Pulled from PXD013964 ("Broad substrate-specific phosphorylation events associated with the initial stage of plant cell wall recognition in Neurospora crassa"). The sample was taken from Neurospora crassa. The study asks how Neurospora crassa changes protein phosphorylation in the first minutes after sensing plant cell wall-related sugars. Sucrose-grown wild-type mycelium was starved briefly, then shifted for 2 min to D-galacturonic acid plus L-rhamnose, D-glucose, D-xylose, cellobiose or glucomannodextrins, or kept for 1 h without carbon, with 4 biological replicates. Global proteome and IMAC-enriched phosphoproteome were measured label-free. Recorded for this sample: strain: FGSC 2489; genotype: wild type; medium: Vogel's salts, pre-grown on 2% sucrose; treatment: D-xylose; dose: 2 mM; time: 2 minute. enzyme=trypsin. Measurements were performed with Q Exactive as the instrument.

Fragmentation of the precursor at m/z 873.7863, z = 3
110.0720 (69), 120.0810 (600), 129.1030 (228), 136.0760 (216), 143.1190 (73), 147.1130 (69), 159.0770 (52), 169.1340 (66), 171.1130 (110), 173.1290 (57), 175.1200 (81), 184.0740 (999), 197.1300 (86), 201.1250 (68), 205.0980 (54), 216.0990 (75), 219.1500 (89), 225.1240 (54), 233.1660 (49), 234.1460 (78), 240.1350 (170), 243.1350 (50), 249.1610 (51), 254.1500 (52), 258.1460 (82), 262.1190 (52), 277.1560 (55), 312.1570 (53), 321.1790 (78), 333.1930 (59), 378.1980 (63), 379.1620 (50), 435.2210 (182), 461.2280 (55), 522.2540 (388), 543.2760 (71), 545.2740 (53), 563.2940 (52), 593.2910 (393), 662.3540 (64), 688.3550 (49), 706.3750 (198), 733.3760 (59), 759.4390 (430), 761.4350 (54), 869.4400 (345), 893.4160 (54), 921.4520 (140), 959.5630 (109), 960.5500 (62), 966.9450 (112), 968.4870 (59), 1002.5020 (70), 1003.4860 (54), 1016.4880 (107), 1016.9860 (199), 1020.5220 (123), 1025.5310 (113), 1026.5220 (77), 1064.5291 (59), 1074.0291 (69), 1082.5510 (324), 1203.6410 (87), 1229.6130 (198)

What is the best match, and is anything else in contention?
* VASQYLAMGVLGSLFGGVYLASGGSSK (prob. 0.99)

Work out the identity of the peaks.
Imm-F: 120.0810
y1-H2O: 129.1030
Imm-Y: 136.0760
a2: 143.1190
y1: 147.1130
int. AS: 159.0770
b2: 171.1130
int. SL-CO: 173.1290
int. SL: 201.1250
int. FG: 205.0980
int. SQ: 216.0990
y2: 234.1460
b3-H2O: 240.1350
int. YL-CO: 249.1610
b3: 258.1460
int. FGG: 262.1190
int. YL: 277.1560
y3: 321.1790
y4: 378.1980
int. SQY: 379.1620
y5: 435.2210
y6: 522.2540
y7: 593.2910
b6: 662.3540
y8: 706.3750
y9: 869.4400
b9: 921.4520
b10-H2O: 1002.5020
b10-NH3: 1003.4860
b10: 1020.5220
y11: 1025.5310
y12-H2O: 1064.5291
y12: 1082.5510
y13: 1229.6130

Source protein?
Uncharacterized protein (NCU06588, Q7S8M6), residues 115 to 141.

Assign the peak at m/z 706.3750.
The ion y8 gives the peak at m/z 706.3750; it corresponds to the last 8 residues (LASGGSSK), charge 1+.